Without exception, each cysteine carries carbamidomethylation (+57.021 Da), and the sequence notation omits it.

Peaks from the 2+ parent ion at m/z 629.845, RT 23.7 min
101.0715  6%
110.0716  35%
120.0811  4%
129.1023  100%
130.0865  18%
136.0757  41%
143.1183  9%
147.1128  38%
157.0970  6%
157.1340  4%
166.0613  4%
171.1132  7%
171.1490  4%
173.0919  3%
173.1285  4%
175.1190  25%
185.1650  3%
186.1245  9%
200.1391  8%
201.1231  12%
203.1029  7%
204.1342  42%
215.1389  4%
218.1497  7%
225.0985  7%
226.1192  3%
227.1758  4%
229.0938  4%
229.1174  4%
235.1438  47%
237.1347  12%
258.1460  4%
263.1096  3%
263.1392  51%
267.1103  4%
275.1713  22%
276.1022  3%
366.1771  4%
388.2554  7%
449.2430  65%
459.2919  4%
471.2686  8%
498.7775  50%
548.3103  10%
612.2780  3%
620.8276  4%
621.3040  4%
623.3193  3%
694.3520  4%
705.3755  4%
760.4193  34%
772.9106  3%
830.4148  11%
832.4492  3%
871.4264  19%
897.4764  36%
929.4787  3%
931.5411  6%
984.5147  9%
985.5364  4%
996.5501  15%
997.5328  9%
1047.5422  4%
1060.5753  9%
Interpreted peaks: immonium H 110.0716, y1-H2O 129.1023, y1-NH3 130.0865, immonium Y 136.0757, y1 147.1128, int. TA 173.0919, y2-H2O 186.1245, y2 204.1342, a2 235.1438, int. VH 237.1347, y3-NH3 258.1460, b2 263.1392, int. HE 267.1103, y3 275.1713, int. VHE 366.1771, y4 388.2554, y9^2 449.2430, y5 459.2919, y10^2 498.7775, y11^2 548.3103, y8 760.4193, b8 871.4264, y9 897.4764, b9 984.5147, y10 996.5501
Call: YVVHETAALAGK
Match confidence: confident
Formula: C57H91N15O17
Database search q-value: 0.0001
Order not shown by the fragments: E5-A7

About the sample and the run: The enzyme used for digestion was trypsin.